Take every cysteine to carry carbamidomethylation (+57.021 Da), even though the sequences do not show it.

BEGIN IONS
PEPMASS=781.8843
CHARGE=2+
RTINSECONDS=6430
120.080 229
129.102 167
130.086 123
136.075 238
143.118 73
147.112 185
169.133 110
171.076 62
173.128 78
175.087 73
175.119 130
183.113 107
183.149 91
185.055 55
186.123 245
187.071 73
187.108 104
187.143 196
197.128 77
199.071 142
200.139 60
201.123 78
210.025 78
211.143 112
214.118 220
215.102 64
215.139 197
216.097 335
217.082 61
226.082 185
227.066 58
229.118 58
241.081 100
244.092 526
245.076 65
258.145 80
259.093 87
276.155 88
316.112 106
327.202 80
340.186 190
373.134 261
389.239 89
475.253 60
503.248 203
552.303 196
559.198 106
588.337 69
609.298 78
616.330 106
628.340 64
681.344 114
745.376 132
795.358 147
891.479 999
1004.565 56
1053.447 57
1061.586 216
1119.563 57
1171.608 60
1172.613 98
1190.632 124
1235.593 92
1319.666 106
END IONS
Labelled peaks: y1-H2O = 129.102; y1-NH3 = 130.086; imm(Y) = 136.075; y1 = 147.112; internal IP-CO = 183.149; internal Q(+0.98)G = 187.071; internal IP = 211.143; a2 = 216.097; b2-H2O = 226.082; b2-NH3 = 227.066; internal EE-H2O = 241.081; b2 = 244.092; y2-H2O = 258.145; internal EE = 259.093; y2 = 276.155; internal EQ(+0.98)G = 316.112; internal PLE = 340.186; b3 = 373.134; y3 = 389.239; internal PLEY = 503.248; y4 = 552.303; b5 = 559.198; internal PLEYL = 616.330; y5 = 681.344; internal PLEYLE = 745.376; y7 = 891.479; y8 = 1004.565; y9 = 1061.586; y10-H2O = 1172.613; y10 = 1190.632; y11 = 1319.666
Peptide candidates:
* NEEQ(+0.98)GIPLEYLEK - 0.99
Calculated mass: 1561.7512 Da; Precursor error: +1.8 ppm; Share of listed intensity explained: 63%; Backbone bonds with an ion: 10 of 12; Precursor neutral mass: 1561.754 Da; Order taken from the database: N1-E2, P7-L8

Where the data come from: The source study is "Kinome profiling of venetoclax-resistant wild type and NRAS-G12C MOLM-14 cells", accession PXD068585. Source organism: Homo sapiens. Conditions of this sample: strain: MOLM-14; material: cells; genotype: NRAS G12C; extract: multiplexed kinase inhibitor bead enrichment. Enzyme: trypsin. Acquired on Q Exactive HF with HCD.